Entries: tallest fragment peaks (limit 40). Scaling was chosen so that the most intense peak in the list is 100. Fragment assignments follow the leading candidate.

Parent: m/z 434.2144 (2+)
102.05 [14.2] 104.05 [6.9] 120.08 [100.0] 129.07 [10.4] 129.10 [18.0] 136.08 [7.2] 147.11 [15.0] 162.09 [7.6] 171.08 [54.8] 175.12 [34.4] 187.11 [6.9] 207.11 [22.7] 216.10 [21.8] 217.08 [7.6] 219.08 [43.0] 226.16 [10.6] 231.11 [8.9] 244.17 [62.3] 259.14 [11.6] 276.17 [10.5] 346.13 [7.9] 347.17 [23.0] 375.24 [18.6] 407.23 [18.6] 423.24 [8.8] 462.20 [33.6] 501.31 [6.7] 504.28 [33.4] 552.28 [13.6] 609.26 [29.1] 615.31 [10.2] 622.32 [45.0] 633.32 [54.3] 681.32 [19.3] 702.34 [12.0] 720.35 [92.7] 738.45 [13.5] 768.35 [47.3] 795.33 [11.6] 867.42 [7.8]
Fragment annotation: 102.05 is imm. E; 120.08 is imm. F; 175.12 is y1; 207.11 is a2; 217.08 is int SE; 259.14 is y2-NH3; 276.17 is y2; 346.13 is int SEE; 375.24 is y3; 504.28 is y4; 615.31 is y5-H2O; 633.32 is y5; 702.34 is y6-H2O; 720.35 is y6; 867.42 is p
Possible peptides:
1. FSEEVTR - 0.99
PTMs: none
Formula: C37H58N10O14
Error: +1.0 ppm
Bonds covered: 6 of 6

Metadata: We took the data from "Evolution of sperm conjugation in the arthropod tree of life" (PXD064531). Sample details: organism: Cuerna striata; material: spermatostyles (pooled from several males); extract: SDS-PAGE gel slice, in-gel tryptic digest; fraction: gel slice 2. Protease used: trypsin. The spectra were recorded on Orbitrap Fusion Lumos.